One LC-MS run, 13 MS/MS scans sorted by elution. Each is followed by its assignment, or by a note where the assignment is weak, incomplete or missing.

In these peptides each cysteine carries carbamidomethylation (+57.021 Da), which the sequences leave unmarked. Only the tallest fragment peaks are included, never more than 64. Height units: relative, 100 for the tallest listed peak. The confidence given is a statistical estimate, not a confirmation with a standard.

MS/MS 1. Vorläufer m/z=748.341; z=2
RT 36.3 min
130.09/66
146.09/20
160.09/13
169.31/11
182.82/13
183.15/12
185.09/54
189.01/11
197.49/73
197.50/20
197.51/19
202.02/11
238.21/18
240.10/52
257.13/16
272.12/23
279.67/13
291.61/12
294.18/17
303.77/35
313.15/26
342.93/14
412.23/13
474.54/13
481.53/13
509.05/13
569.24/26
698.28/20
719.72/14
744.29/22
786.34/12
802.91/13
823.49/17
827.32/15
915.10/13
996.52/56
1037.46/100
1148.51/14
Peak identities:
130.09 → y1-NH3
185.09 → b2-H2O
294.18 → y2
313.15 → b3-H2O
569.24 → y4
698.28 → y5
744.29 → int. PLEECD
827.32 → y6
1037.46 → y8
Hits:
* TTQQPLEECDFK, 90%

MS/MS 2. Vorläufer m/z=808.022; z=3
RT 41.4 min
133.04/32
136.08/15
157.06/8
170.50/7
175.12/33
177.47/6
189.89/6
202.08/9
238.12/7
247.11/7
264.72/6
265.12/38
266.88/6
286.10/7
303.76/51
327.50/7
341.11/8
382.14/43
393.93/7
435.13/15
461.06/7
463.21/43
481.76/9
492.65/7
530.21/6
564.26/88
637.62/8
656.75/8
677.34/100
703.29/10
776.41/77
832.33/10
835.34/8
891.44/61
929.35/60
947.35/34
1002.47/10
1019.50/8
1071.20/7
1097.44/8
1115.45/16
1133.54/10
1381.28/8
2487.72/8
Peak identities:
133.04 → imm C(cam)
136.08 → imm Y
175.12 → y1
202.08 → int. SN
265.12 → a2
382.14 → int. HED
435.13 → b3-H2O
463.21 → y3
564.26 → y4
677.34 → y5
703.29 → b5
776.41 → y6
832.33 → b6
891.44 → y7
929.35 → b7-H2O
947.35 → b7
1002.47 → y8-NH3
1019.50 → y8
1097.44 → b9-H2O
1115.45 → b9
1133.54 → y9
Hits:
* EYCIHEDPASSNQDVLTCQR, 99%

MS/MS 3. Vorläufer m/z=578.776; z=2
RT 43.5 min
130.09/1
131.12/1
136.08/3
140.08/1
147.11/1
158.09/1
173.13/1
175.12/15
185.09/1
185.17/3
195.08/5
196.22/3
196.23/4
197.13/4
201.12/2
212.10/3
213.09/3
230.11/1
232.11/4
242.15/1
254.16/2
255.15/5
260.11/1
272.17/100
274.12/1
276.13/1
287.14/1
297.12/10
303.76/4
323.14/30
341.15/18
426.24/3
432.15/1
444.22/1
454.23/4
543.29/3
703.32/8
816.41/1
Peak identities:
158.09 → y1-NH3
175.12 → y1
185.09 → a2
195.08 → b2-H2O
212.10 → int. TQ-H2O
213.09 → b2
230.11 → int. TQ
232.11 → int. CV-CO
242.15 → int. QI
254.16 → y2-H2O
255.15 → y2-NH3
260.11 → int. CV
272.17 → y2
274.12 → int. IC
323.14 → b3-H2O
341.15 → b3
426.24 → a4
432.15 → int. CVGD
444.22 → y4
454.23 → b4
543.29 → y5
703.32 → y6
816.41 → y7
Hits:
* (pyro)-QTQICVGDPR, 99%

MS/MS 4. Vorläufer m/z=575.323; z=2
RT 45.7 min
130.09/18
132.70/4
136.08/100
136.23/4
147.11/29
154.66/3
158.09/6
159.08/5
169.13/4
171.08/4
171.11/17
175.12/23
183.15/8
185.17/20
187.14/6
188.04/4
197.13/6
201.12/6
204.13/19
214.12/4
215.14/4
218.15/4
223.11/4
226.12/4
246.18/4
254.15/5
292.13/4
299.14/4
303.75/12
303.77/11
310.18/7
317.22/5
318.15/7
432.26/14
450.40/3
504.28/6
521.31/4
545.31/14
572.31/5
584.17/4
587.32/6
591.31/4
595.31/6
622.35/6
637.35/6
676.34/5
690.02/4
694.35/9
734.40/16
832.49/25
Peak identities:
130.09 → y1-NH3
147.11 → y1
171.11 → b2
246.18 → y2
254.15 → b3-CH4SO
318.15 → b3
504.28 → y4-NH3
521.31 → y4
587.32 → int. PITFQ
622.35 → y5
832.49 → y7
Hits:
* IGM(ox)PITFQVK, 99%

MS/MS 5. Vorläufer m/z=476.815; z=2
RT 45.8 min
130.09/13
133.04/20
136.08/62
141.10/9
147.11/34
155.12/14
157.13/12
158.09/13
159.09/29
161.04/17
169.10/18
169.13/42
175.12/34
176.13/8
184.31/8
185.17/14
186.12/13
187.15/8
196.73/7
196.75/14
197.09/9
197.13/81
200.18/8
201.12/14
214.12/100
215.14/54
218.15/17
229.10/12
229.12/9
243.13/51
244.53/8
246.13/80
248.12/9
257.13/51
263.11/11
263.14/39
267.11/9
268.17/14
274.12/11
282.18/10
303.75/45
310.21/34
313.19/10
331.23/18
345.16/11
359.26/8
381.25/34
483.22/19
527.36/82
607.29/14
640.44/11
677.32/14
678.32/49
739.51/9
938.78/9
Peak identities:
130.09 → y1-NH3
147.11 → y1
186.12 → a2
197.09 → b2-NH3
201.12 → y2-NH3
214.12 → b2
218.15 → y2
310.21 → int. VIP
313.19 → b3
331.23 → y3
381.25 → int. PVIA
527.36 → y5
640.44 → y6
739.51 → y7
Hits:
* VNVIPVIAK, 50%
* VNIVPVIAK, 45%
Different peptides fit this precursor.

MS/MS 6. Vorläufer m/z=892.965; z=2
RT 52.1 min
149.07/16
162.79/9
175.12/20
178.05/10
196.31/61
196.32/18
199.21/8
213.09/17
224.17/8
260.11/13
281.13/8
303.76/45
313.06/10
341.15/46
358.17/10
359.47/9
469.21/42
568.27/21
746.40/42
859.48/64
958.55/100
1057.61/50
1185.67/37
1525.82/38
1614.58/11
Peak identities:
175.12 → y1
213.09 → int. PD
260.11 → b2
341.15 → int. QPD
469.21 → int. QPDQ
568.27 → int. PDQQV
746.40 → y6
859.48 → y7
958.55 → y8
1057.61 → y9
1185.67 → y10
1525.82 → y13
Hits:
* MQPDQQVVINCAIIR, 99%

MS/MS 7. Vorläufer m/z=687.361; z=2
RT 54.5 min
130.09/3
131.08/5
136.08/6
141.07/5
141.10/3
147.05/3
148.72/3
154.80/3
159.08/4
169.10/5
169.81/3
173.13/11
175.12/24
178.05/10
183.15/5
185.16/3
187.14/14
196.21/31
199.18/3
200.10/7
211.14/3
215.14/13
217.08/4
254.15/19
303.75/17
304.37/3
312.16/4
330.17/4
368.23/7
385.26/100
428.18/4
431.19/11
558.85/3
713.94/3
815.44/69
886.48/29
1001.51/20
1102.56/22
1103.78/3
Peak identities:
131.08 → a2
141.07 → b2-H2O
141.10 → int. AP-CO
159.08 → b2
169.10 → int. AP
175.12 → y1
183.15 → int. PL-CO
187.14 → int. TI-CO
211.14 → int. PL
215.14 → int. TI
217.08 → int. TD
254.15 → b3-H2O
312.16 → int. ITD-H2O
330.17 → int. ITD
368.23 → y3-NH3
385.26 → y3
431.19 → int. PAFD
815.44 → y7
886.48 → y8
1001.51 → y9
1102.56 → y10
Hits:
* GTITDAPAFDPLR, 99%

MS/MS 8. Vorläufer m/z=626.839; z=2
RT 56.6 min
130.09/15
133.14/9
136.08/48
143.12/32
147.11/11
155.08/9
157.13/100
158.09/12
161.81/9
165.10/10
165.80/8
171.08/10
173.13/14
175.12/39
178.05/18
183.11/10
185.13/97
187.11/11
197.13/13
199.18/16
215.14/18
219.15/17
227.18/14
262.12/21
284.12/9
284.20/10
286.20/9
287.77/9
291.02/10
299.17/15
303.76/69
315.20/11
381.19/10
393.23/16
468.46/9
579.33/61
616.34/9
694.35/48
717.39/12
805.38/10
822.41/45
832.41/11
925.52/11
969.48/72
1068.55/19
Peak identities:
157.13 → a2
158.09 → y1-NH3
175.12 → y1
185.13 → b2
187.11 → int. SV
284.20 → b3
393.23 → y3
579.33 → y5
694.35 → y6
805.38 → y7-NH3
822.41 → y7
969.48 → y8
1068.55 → y9
Hits:
* ALVFQDSVAFR, 99%

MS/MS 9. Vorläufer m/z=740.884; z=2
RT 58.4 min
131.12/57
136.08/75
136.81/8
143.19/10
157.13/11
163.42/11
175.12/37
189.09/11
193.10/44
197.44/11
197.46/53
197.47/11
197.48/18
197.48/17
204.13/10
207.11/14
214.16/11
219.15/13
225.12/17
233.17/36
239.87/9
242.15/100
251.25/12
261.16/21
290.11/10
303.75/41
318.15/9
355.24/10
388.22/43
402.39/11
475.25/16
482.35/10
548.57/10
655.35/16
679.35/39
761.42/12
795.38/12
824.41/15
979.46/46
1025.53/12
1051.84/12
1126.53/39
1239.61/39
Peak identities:
175.12 → y1
214.16 → a2
225.12 → b2-NH3
242.15 → b2
355.24 → b3
679.35 → y6
979.46 → y9
1126.53 → y10
1239.61 → y11
Hits:
* LQLFGQDFSQAAR, 90%

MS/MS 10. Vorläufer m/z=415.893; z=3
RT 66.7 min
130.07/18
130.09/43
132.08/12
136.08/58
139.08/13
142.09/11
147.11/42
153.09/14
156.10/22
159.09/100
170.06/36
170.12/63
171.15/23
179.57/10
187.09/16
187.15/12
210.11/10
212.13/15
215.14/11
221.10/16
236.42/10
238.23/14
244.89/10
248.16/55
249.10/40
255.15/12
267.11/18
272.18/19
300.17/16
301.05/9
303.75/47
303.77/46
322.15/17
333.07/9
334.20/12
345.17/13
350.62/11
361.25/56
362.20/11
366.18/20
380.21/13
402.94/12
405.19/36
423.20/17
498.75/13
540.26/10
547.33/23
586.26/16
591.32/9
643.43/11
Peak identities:
130.09 → y1-NH3
136.08 → imm Y
147.11 → y1
159.09 → imm W
187.15 → int. LT-CO
215.14 → int. LT
248.16 → y2
249.10 → b2-H2O
267.11 → b2
272.18 → int. LW-CO
300.17 → int. LW
361.25 → y3
366.18 → b3
405.19 → b4-H2O
423.20 → b4
547.33 → y4
586.26 → b5
Hits:
* EHVGYLWLTK, 99%

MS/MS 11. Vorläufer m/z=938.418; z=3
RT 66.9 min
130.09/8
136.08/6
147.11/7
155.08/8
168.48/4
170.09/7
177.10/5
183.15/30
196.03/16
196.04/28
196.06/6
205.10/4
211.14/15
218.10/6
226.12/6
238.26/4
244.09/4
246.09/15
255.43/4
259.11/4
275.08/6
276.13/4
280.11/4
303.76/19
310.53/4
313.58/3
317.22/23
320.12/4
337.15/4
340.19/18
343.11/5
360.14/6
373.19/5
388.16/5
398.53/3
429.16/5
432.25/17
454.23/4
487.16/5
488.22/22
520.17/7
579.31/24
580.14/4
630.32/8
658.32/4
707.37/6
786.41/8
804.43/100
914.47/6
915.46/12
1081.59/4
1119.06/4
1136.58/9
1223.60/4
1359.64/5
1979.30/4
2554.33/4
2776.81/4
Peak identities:
130.09 → y1-NH3
147.11 → y1
155.08 → int. PG
177.10 → int. GF-CO
183.15 → int. PL-CO
205.10 → int. GF
211.14 → int. PL
218.10 → a2
226.12 → int. QP
244.09 → int. EN
246.09 → b2
259.11 → int. NSG
275.08 → int. NC
276.13 → int. FQ
317.22 → y3
320.12 → int. FDG
340.19 → int. PLE
343.11 → b3-NH3
360.14 → b3
373.19 → int. FQP
388.16 → int. NCI
432.25 → y4
454.23 → int. NPLE
488.22 → int. PGAFD
520.17 → b4
579.31 → y5
707.37 → y7
786.41 → y8-H2O
804.43 → y8
914.47 → y9-H2O
915.46 → y9-NH3
1136.58 → y11
1223.60 → y12
Hits:
* NMNCIEM(ox)GGNPLENSGFQPGAFDGLK, 90%

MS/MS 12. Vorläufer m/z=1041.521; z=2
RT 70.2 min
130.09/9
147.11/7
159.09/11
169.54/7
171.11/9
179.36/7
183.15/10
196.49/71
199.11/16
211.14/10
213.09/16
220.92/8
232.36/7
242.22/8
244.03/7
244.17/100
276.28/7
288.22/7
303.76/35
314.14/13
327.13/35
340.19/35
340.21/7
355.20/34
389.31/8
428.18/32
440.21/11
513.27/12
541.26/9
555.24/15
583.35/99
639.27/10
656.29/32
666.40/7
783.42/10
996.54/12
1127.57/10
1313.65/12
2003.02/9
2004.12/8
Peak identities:
130.09 → y1-NH3
147.11 → y1
159.09 → imm W
171.11 → a2
183.15 → int. PL-CO
199.11 → b2
211.14 → int. PL
213.09 → int. PD
244.17 → y2
314.14 → b3
327.13 → int. PDN
340.19 → int. EPL
355.20 → y3-H2O
428.18 → b4
440.21 → int. PDNI
513.27 → a5
541.26 → b5
555.24 → int. PDNID
583.35 → y5
656.29 → b6
783.42 → y7
996.54 → y10
1313.65 → y12
Hits:
* TPDNIDIWMGGVAEPLEPK, 99%

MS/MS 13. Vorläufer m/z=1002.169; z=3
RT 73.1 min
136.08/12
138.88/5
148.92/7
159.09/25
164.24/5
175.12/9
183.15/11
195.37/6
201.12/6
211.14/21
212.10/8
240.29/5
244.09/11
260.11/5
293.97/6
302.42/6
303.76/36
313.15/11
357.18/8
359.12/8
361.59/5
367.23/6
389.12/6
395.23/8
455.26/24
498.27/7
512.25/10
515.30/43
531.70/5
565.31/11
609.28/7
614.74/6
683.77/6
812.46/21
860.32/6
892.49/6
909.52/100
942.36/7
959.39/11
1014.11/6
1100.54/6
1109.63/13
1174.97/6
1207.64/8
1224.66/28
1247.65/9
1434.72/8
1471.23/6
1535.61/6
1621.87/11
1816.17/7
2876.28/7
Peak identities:
159.09 → imm W
175.12 → y1
183.15 → int. LP-CO
201.12 → int. SL
211.14 → int. LP
212.10 → int. PN
244.09 → b2
313.15 → int. PNT
359.12 → b3
389.12 → int. CNN
395.23 → int. SLPP
455.26 → y9 2+
498.27 → y5-NH3
512.25 → int. PLWD
515.30 → y5
812.46 → y8
860.32 → b7
892.49 → y9-NH3
909.52 → y9
942.36 → b8-NH3
959.39 → b8
1109.63 → y11
1207.64 → y12-NH3
1224.66 → y12
Hits:
* NEDLCNNVPNTLPLWDSLPPTVPGSVR, 90%

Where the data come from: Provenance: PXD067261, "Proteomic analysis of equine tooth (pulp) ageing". Taxon: Equus caballus. Label-free proteomics of horse cheek tooth dental pulp to characterise protein changes with ageing and dental disease. Teeth came from mature adult, old healthy and diseased (apical infection) horses, with old healthy teeth as age-matched controls for disease. The sample: material: dental pulp of cheek tooth; extract: guanidine hydrochloride extract. Enzyme used for proteolysis: trypsin. Instrument for these spectra: Q Exactive HF.